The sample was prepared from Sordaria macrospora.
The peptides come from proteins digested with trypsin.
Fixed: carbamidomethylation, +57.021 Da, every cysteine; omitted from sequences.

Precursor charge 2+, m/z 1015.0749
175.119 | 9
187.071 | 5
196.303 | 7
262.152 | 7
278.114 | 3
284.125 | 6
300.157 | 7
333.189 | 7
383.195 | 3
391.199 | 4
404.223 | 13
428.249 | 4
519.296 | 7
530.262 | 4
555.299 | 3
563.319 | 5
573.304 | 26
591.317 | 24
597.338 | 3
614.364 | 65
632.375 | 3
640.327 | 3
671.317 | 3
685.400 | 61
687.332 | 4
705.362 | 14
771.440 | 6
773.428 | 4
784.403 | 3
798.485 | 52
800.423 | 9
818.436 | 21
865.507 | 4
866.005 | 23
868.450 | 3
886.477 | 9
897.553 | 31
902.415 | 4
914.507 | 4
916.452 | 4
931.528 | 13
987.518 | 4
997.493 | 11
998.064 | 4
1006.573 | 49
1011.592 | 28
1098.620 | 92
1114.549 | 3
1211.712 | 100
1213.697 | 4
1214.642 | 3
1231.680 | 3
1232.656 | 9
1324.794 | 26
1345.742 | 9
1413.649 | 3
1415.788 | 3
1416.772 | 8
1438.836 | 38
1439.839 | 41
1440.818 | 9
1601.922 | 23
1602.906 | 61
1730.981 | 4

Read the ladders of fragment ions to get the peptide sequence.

Precursor m/z 1015.0749 at 2+ works out to 2028.135 Da neutral mass.

y ladder from the C-terminus, baseline water + proton = 19.018:
y1 175.119: +156.101 = R
y2 262.152: +87.033 = S
y3 333.189: +71.037 = A
y4 404.223: +71.034 = A
y6 614.364: +210.141 = a gap consistent with L/I + P
y7 685.400: +71.036 = A
y8 798.485: +113.085 = L/I
y9 897.553: +99.068 = V
y10 1011.592: +114.039 = N
y11 1098.620: +87.028 = S
y12 1211.712: +113.092 = L/I
y13 1324.794: +113.082 = L/I
y14 1438.836: +114.042 = N
MH+ exceeds the last y ion by 590.31, corresponding to an unassigned stretch

Stepping through the b ions from the N-terminus, beginning from a proton (1.007):
b(n) 187.071: +186.064 = a gap consistent with W, or A + D, or E + G
b(n) 300.157: +113.086 = L/I
b(n) 428.249: +128.092 = K
b(n) 591.317: +163.068 = Y
b(n) 705.362: +114.045 = N
b(n) 818.436: +113.074 = L/I
b(n) 931.528: +113.092 = L/I
b(n) 1231.680: +300.152 = an unassigned stretch
b(n) 1415.788: +184.108 = a gap consistent with A + L/I

Putting the steps together: {186.064}LKYNLLSNVLA{210.141}AASR. This is not a full sequence. I and L are not distinguished.

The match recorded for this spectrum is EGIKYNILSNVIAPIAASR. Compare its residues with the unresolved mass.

The gap of 186.064 is EG, calculated 186.064.
The gap of 210.141 is PI, calculated 210.137.
Calculated mass 2028.137 Da; observed 2028.135 Da.

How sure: 99%
Fragment matches: 175.119 -> y1, 187.071 -> b2, 262.152 -> y2, 278.114 -> internal-YN, 300.157 -> b3, 333.189 -> y3, 391.199 -> internal-YNI, 404.223 -> y4, 428.249 -> b4, 519.296 -> internal-IKYN, 563.319 -> a5, 573.304 -> b5-18, 591.317 -> b5, 597.338 -> y6-17, 614.364 -> y6, 685.400 -> y7, 705.362 -> b6, 798.485 -> y8, 800.423 -> b7-18, 818.436 -> b7, 865.507 -> y16^2+, 897.553 -> y9, 914.507 -> b8-17, 931.528 -> b8, 1006.573 -> prec-17^2+, 1011.592 -> y10, 1098.620 -> y11, 1211.712 -> y12, 1214.642 -> b11-17, 1231.680 -> b11, 1324.794 -> y13, 1415.788 -> b13, 1438.836 -> y14, 1439.839 -> y14 13C, 1601.922 -> y15